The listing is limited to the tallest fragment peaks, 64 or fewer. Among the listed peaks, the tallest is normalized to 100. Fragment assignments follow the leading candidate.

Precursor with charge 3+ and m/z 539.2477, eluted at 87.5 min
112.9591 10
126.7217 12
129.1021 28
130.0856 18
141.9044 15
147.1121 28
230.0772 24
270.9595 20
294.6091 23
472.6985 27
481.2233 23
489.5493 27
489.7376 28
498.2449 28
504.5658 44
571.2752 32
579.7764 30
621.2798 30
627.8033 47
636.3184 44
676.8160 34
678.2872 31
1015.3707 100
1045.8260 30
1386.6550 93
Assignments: 147.11 [y(1)], 498.24 [y(9)++], 579.78 [y(10)++], 636.32 [y(11)++], 1386.66 [y(12)], 230.08 [b(2)], 1015.37 [b(9)], 129.10 [y(1)-H2O], 130.09 [y(1)-NH3], 627.80 [y(11)-NH3++]
Candidate: NDDLYAGIDLINNK + a calcium ion in place of two protons (+37.947 Da) (site open)
P(correct): 40%
Other contenders: something else, probability 60%
Precursor neutral mass: 1614.721 Da

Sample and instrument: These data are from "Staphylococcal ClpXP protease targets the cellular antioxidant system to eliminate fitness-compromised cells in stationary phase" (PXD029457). The sample is from Staphylococcus aureus. Enzyme: trypsin. Instrument = Orbitrap Fusion Lumos.